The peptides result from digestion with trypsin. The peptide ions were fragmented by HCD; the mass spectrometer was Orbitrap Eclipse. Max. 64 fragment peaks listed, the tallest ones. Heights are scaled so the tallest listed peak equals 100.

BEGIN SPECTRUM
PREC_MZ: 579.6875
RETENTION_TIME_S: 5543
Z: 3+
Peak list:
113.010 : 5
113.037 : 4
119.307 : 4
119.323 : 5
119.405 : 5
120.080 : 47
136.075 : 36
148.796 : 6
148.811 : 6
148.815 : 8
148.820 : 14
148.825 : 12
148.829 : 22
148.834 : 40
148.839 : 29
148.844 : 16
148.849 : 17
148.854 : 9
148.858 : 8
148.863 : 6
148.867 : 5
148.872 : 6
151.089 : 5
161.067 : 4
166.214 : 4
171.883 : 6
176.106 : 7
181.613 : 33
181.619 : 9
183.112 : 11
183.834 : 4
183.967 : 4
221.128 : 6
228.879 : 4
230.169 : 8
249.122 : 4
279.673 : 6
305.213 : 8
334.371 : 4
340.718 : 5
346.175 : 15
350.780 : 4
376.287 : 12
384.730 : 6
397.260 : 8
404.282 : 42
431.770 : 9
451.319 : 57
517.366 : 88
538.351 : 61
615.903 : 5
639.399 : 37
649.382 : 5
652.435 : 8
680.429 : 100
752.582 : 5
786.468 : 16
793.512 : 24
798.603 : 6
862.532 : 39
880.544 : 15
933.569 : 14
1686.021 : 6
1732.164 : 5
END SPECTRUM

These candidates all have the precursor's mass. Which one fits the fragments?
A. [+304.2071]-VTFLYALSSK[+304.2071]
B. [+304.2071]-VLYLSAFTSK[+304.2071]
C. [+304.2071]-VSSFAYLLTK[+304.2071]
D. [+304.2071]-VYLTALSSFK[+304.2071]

Answer: B
Matched b and y fragment ions: 3 for A, 9 for B, 2 for C and 3 for D.

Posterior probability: 0.99
Annotation: Imm-F (120.080), Imm-Y (136.075), FT-CO internal (221.128), FT internal (249.122), tag ion (305.213), a1 (376.287), y4-H2O²⁺ (384.730), b1 (404.282), y1 (451.319), b2 (517.366), y2 (538.351), y3 (639.399), a3 (652.435), b3 (680.429), y4 (786.468), b4 (793.512), b5-H2O (862.532), b5 (880.544), b6-H2O (933.569)